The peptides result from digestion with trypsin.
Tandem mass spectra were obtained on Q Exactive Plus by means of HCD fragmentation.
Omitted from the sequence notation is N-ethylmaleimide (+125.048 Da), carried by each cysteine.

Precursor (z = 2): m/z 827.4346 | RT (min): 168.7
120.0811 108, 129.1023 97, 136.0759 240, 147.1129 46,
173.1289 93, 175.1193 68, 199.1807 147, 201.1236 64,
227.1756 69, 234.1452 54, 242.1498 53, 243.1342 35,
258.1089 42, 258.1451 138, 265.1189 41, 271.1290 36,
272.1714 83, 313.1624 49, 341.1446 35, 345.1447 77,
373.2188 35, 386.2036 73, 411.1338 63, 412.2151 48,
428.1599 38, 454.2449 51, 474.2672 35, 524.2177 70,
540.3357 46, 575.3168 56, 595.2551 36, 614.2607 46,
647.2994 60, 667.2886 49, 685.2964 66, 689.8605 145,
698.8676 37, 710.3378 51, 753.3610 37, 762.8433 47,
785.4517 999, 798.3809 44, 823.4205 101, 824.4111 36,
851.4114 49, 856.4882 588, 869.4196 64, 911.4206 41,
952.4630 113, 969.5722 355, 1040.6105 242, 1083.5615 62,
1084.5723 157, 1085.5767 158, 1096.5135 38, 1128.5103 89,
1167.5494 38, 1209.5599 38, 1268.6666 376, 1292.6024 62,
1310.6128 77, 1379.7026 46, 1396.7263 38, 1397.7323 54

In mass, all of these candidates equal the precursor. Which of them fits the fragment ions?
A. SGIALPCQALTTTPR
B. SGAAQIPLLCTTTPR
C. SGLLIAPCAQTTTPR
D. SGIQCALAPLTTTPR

Select D (SGIQCALAPLTTTPR). Counting the matched b and y ions gives 8 for A, 5 for B, 8 for C and 18 for D.

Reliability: 0.99
Identified fragments: [(175.12, "y1"), (242.15, "int IQ"), (258.15, "b3"), (272.17, "y2"), (373.22, "y3"), (386.20, "b4"), (428.16, "int QCA"), (474.27, "y4"), (575.32, "y5"), (614.26, "b5"), (667.29, "b6-H2O"), (685.30, "b6"), (689.86, "y12-H2O++"), (698.87, "y12++"), (785.45, "y7"), (798.38, "b7"), (851.41, "b8-H2O"), (856.49, "y8"), (869.42, "b8"), (969.57, "y9"), (1040.61, "y10"), (1268.67, "y11"), (1379.70, "y12-NH3"), (1396.73, "y12"), (1397.73, "y12 isotope")]